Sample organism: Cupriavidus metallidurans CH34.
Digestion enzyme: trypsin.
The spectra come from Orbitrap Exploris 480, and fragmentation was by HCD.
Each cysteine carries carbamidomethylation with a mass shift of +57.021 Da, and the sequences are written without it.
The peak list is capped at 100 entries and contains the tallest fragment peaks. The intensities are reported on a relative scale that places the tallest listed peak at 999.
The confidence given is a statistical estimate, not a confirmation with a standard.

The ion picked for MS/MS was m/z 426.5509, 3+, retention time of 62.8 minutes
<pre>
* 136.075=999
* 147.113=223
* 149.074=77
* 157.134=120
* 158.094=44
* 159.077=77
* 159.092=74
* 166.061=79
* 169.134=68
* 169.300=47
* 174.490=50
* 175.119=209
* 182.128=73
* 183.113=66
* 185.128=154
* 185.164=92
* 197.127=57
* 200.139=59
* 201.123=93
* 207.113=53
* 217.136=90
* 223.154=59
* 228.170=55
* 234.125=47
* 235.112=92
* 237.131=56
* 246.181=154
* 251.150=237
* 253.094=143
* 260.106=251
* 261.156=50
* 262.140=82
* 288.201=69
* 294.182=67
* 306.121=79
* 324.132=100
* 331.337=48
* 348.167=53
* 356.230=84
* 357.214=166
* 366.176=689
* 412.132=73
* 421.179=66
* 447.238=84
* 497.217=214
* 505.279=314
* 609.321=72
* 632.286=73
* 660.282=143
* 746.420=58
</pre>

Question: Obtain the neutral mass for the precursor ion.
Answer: The calculation (m/z − 1.00728) × 3 returns 1276.631 Da.

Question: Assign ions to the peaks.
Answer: {"imm. Y": 136.08, "y1": 147.11, "a2": 223.15, "y2-H2O": 228.17, "y2": 246.18, "b2": 251.15, "HD internal": 253.09, "MQ internal": 260.11, "b3-H2O": 348.17, "y3-H2O": 356.23, "y3-NH3": 357.21, "b3": 366.18, "b4": 497.22, "y4": 505.28, "a5": 632.29, "b5": 660.28}

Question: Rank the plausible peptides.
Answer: IHDMYLMQVK - almost certain

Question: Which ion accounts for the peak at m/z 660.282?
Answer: You are looking at b5 at m/z 660.282, which corresponds to the first 5 residues (IHDMY), charge 1+.

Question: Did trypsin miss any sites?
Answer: There are none.

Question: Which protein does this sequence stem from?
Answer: ABC-type transporter, periplasmic component (Rmet_3518, Q1LHI6), residues 356 to 365.